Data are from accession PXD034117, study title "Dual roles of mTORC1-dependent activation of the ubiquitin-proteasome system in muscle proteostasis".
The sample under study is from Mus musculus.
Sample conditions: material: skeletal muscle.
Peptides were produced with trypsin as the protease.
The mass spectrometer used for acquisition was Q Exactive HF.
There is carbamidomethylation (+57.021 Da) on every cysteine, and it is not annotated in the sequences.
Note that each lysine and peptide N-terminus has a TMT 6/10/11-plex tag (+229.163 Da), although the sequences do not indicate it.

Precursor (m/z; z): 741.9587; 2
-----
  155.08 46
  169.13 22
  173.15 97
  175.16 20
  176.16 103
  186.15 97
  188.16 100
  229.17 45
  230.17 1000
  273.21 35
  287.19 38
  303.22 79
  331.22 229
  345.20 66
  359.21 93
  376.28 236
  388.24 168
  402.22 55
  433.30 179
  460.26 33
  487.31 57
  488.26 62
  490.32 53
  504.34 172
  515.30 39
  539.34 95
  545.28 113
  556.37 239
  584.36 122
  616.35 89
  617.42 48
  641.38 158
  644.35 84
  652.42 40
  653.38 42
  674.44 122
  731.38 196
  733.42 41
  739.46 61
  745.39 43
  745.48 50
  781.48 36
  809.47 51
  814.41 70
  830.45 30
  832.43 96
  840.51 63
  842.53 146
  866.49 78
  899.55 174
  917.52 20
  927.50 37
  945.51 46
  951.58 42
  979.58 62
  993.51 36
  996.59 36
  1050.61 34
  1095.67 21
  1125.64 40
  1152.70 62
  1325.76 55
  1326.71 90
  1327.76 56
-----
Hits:
  TGPVGPAGLAGK | 99%
Molecular formula: C61[13C]8H117N15[15N]2O18 | Calculated monoisotopic mass: 1481.8972 Da | Error: +3.8 ppm | Share of listed intensity explained: 59% | Bond coverage: 10 of 11 | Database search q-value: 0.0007 | From protein: Collagen alpha-2(XI) chain (Col11a2, Q64739) | Protein positions: 1350-1361 | Observed mass: 1481.903 Da | Order not shown by the fragments: P3-V4
Fragment ions: 376.28 [y1]; 433.30 [y2]; 504.34 [y3]; 617.42 [y4]; 674.44 [y5]; 745.48 [y6]; 842.53 [y7]; 899.55 [y8]; 1095.67 [y10]; 1152.70 [y11]; 331.22 [b1]; 388.24 [b2]; 584.36 [b4]; 641.38 [b5]; 809.47 [b7]; 866.49 [b8]; 979.58 [b9]; 1050.61 [b10]; 487.31 [y3-NH3]; 303.22 [a1]; 556.37 [a4]; 781.48 [a7]; 951.58 [a9]; 230.17 [intact tag]